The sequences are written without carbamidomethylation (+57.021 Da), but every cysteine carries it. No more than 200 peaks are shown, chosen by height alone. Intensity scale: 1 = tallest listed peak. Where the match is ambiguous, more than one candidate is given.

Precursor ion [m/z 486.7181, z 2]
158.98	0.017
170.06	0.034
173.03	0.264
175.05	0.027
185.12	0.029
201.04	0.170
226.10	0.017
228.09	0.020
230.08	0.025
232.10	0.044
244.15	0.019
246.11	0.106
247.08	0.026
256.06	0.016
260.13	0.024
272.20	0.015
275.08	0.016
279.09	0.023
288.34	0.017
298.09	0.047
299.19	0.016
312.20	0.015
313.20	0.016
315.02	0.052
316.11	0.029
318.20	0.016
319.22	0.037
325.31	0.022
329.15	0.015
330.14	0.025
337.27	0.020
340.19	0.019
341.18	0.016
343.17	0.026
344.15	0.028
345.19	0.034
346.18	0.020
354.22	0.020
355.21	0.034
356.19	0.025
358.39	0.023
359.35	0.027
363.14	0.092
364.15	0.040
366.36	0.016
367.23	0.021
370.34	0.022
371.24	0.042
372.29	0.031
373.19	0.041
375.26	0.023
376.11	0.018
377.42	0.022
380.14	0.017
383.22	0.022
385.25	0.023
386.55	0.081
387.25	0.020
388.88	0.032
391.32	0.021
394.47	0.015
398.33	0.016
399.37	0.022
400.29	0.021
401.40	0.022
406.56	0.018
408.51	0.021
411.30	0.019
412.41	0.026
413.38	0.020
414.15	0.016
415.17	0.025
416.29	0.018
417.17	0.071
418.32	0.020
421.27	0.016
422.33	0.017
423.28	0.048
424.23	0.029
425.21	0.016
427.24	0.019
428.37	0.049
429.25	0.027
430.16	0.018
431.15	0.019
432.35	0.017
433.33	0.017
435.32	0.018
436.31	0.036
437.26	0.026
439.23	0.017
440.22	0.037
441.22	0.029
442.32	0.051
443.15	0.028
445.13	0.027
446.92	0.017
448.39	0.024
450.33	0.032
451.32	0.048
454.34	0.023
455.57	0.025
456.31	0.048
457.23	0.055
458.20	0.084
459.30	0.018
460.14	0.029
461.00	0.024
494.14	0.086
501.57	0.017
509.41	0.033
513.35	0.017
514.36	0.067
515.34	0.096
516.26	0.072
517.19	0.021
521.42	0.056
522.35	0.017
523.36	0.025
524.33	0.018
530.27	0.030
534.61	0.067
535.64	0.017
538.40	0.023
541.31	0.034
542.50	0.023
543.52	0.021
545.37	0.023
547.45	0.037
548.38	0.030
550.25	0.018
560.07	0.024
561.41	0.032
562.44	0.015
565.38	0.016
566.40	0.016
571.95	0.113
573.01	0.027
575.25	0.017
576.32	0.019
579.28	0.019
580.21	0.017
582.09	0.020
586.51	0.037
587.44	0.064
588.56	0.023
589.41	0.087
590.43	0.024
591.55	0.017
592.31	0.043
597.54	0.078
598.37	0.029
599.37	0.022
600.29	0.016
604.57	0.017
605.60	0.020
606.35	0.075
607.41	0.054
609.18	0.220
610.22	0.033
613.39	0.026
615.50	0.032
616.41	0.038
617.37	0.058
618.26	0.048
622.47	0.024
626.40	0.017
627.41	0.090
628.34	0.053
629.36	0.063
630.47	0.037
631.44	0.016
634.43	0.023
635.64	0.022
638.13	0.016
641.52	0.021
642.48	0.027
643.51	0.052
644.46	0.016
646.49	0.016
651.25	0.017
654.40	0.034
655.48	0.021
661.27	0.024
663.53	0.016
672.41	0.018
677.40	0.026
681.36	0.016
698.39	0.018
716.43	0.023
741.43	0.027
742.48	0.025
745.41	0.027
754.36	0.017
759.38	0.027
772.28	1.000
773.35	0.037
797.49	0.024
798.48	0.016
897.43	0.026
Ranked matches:
1. SIYDMMGR (confidence 99%)
Modified residues: none; Elemental formula: C40H65N11O13S2; Calculated mass: 971.4205 Da; Intensity explained: 27%; Order not shown by the fragments: S1-I2
Ion assignments: 173.03 -> a2; 175.05 -> y1; 201.04 -> b2; 232.10 -> y2; 363.14 -> y3; 386.55 -> y6(2+); 494.14 -> y4; 609.18 -> y5; 772.28 -> y6; 773.35 -> y6 iso1

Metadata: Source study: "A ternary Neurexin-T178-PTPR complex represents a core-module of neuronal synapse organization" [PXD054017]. The study's record names Mus musculus and Rattus norvegicus. Multi-epitope affinity purifications with many antibodies against synaptic proteins, using solubilized mouse brain membranes, were analysed by label-free MS to map trans-synaptic protein networks; IgG and target-knockout APs serve as negative controls. Knockdown of the tetraspanin T178B in cultured neurons tested its role in the Neurexin-T178-PTPR core module. Conditions of this sample: material: brain membrane fraction; treatment: affinity purification with anti-NRX1A; method: Orbitrap Elite, CID top10. Enzymatic digestion was performed using trypsin. Low-resolution MS/MS; allow 0.5 m/z on fragment masses.